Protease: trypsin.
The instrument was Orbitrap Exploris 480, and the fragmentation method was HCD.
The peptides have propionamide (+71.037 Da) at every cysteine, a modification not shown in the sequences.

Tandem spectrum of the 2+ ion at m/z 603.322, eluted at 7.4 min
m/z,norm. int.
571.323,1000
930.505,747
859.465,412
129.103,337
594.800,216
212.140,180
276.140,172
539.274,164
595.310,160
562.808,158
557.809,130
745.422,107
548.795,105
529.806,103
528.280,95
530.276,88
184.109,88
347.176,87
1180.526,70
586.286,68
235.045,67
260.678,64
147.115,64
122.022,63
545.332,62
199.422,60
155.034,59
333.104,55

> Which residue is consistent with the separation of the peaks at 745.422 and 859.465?
Gap 114.043: asparagine (N), residue mass 114.043.

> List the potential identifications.
M[Oxidation]KANAERIEK
Estimated confidence: 0.99

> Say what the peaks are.
147.115 -> y1, 545.332 -> y4, 745.422 -> y6, 859.465 -> y7, 930.505 -> y8, 529.806 -> y9++, 276.140 -> b2, 347.176 -> b3, 530.276 -> b9++, 129.103 -> y1-H2O, 212.140 -> b2-CH4SO, 571.323 -> precursor-CH4SO++, 594.800 -> precursor-NH3++, 528.280 -> internal ERIE

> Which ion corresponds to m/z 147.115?
Identity of m/z 147.115: y1 - the last residue (K), charge 1+.

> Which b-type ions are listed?
b2, b3 and b9.

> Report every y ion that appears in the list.
y1, y4, y6, y7, y8 and y9.

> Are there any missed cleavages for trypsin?
2: after K2 and R7.